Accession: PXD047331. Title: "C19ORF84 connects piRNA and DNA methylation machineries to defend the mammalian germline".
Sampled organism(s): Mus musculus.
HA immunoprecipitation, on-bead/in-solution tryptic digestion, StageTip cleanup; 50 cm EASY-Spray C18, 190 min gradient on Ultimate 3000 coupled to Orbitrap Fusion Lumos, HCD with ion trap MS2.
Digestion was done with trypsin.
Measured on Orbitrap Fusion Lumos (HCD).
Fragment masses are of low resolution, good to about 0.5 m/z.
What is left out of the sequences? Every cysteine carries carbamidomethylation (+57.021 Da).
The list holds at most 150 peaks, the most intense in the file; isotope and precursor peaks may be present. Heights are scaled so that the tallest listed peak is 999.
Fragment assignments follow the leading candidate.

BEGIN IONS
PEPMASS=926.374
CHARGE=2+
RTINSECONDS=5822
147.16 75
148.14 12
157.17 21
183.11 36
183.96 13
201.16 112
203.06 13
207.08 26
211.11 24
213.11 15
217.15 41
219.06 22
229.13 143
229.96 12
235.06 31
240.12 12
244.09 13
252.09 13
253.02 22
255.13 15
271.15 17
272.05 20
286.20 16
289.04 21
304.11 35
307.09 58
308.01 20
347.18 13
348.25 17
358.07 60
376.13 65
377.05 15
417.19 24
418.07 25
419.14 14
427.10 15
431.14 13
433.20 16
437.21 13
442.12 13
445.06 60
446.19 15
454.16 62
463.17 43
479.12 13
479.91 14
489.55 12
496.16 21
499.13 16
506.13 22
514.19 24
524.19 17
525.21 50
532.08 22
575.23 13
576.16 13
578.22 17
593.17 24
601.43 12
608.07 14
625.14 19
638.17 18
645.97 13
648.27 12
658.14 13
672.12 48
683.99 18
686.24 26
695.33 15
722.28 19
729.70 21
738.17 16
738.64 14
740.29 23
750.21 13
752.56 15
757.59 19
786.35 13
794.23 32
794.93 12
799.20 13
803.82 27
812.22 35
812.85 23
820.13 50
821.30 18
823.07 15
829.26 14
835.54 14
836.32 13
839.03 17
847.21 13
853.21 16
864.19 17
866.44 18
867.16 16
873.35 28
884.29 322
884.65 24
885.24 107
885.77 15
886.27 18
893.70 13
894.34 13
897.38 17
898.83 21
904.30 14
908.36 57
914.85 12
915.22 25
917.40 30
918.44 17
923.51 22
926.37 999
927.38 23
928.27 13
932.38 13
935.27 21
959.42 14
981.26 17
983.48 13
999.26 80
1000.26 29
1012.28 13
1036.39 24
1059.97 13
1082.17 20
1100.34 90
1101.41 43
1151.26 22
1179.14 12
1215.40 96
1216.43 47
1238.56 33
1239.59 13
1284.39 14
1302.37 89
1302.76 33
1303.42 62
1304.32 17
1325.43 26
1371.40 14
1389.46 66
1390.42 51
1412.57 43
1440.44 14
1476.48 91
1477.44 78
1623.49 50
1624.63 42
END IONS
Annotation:
| m/z | ion |
|---|---|
| 147.16 | y1 |
| 307.09 | y2 |
| 454.16 | y3 |
| 525.21 | y4 |
| 672.12 | y5 |
| 884.29 | y7 |
| 999.26 | y8 |
| 1100.34 | y9 |
| 1215.40 | y10 |
| 1302.37 | y11 |
| 1389.46 | y12 |
| 1476.48 | y13 |
| 1623.49 | y14 |
| 812.22 | y14 2+ |
| 229.13 | b2 |
| 376.13 | b3 |
| 463.17 | b4 |
| 853.21 | b8 |
| 289.04 | y2-H2O |
| 1284.39 | y11-H2O |
| 686.24 | y12-H2O 2+ |
| 211.11 | b2-H2O |
| 358.07 | b3-H2O |
| 445.06 | b4-H2O |
| 201.16 | a2 |
| 917.40 | precursor-H2O 2+ |
| 377.05 | b3 13C |
| 446.19 | b4-H2O 13C |
| 1000.26 | y8 13C |
| 1101.41 | y9 13C |
| 1216.43 | y10 13C |
| 1390.42 | y12 13C |
| 1477.44 | y13 13C |
| 1624.63 | y14 13C |
Likeliest peptide: EVFSSSDTDPDM[+15.9949]AFCK
Est. probability: 99%
Modified residues: oxidation on M12
Share of listed intensity explained: 39%
Bonds covered: 13 of 15
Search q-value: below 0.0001
Protein: Multifunctional procollagen lysine hydroxylase and glycosyltransferase LH3 (Plod3, Q9R0E1)
Protein positions: 483-498
Species: Mus musculus
Neutral mass: 1850.733 Da
Residues whose order the peaks leave open: E1-V2, P10-D11